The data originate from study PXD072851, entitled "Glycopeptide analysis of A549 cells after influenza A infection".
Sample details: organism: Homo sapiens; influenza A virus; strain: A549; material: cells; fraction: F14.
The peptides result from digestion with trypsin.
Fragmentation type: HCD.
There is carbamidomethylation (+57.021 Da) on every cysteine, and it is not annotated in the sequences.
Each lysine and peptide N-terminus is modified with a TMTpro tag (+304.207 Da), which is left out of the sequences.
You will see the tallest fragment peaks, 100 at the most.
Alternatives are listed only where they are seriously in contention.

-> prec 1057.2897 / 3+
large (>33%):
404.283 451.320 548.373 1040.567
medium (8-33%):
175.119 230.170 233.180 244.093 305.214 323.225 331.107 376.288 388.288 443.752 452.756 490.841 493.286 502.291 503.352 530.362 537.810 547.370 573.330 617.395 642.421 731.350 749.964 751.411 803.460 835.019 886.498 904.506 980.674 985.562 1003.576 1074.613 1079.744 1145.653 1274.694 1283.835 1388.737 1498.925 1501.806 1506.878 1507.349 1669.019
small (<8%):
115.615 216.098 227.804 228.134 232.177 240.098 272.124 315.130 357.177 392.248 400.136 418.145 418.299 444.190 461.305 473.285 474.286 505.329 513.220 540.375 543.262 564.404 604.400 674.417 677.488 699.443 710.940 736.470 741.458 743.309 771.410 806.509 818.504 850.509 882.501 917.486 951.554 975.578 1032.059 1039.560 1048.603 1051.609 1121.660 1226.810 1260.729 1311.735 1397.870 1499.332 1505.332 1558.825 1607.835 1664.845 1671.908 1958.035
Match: VVNGETVAAENLGITNGFVKPK
P(correct): 0.99
Runners-up: none close
Modifications: only the fixed ones; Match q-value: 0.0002; Taxon: Homo sapiens; Precursor neutral mass: 3168.847 Da; Stretches of unproven order: none
Interpreted peaks: 216.098 (int. TN), 228.134 (int. NL), 244.093 (int. EN), 272.124 (int. AAE), 305.214 (intact tag), 315.130 (int. AEN), 357.177 (int. ENL), 376.288 (a1), 404.283 (b1), 451.320 (y1), 490.841 (y3^2), 503.352 (b2), 530.362 (y2-H2O), 540.375 (y4^2), 548.373 (y2), 617.395 (b3), 642.421 (y6^2), 674.417 (b4), 699.443 (y7^2), 736.470 (int. GFVK), 741.458 (y8-NH3^2), 749.964 (y8^2), 803.460 (b5), 806.509 (y9^2), 835.019 (y10^2), 886.498 (b6-H2O), 904.506 (b6), 975.578 (a7), 980.674 (y3), 985.562 (b7-H2O), 1003.576 (b7), 1051.609 (precursor-NH3^3), 1074.613 (b8), 1079.744 (y4), 1145.653 (b9), 1226.810 (y5), 1274.694 (b10), 1283.835 (y6), 1311.735 (b20^2), 1388.737 (b11), 1397.870 (y7), 1498.925 (y8), 1669.019 (y10)